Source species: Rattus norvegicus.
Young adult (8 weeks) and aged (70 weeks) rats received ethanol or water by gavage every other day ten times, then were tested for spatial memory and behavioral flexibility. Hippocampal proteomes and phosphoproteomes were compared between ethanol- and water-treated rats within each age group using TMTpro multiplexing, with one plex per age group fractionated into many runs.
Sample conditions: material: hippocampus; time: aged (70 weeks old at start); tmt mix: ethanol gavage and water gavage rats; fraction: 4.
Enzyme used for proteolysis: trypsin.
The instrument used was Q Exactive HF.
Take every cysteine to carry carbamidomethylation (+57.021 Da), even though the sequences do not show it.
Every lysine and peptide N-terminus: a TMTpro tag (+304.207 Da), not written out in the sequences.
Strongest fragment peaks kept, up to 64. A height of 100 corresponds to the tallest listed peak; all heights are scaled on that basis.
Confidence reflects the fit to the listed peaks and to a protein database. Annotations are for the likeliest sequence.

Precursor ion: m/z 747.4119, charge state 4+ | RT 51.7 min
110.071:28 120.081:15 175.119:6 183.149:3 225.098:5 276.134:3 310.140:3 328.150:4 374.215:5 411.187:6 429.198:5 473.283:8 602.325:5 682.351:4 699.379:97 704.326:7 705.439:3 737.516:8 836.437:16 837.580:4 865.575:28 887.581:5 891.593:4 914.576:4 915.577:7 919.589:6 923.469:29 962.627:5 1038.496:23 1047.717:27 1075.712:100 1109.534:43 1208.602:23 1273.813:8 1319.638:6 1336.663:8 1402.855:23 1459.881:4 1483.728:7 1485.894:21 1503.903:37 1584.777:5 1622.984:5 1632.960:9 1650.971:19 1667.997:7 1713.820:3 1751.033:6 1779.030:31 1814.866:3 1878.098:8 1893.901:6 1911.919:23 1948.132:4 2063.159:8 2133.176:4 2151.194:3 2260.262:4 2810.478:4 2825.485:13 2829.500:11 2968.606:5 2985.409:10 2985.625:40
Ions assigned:
imm H: 110.071
imm F: 120.081
y1: 175.119
int SH: 225.098
int FQ: 276.134
int PTE-H2O: 310.140
int PTE: 328.150
y3: 374.215
int PTET: 429.198
y4: 473.283
y5: 602.325
y6-NH3: 682.351
y6: 699.379
int PTETFQ: 704.326
b1: 737.516
y7: 836.437
a2: 837.580
b2: 865.575
y8: 923.469
b3: 962.627
y9: 1038.496
a4: 1047.717
b4: 1075.712
y10: 1109.534
y11: 1208.602
b6: 1273.813
y12-NH3: 1319.638
y12: 1336.663
b7: 1402.855
y13: 1483.728
b8-H2O: 1485.894
b8: 1503.903
y14: 1584.777
a9: 1622.984
b9-H2O: 1632.960
b9: 1650.971
y15: 1713.820
a10: 1751.033
b10: 1779.030
y16: 1814.866
b11: 1878.098
y17-H2O: 1893.901
y17: 1911.919
b14-H2O: 2133.176
b14: 2151.194
Ranking:
1) KQPIPTETFQVADSHPEVAQR (almost certain)
Modified residues: only the fixed ones
Chemical formula: C120[13C]14H214N32[15N]4O40
Calculated monoisotopic mass: 2985.6169 Da
Mass error: +0.5 ppm
Explained intensity: 83%
Backbone bonds with an ion: 19 of 20
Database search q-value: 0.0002
Source protein: Semaphorin-7A (Sema7a, A6J4Y5)
Location: 368-388
Measured neutral mass: 2985.618 Da
Residues whose order the peaks leave open: A19-Q20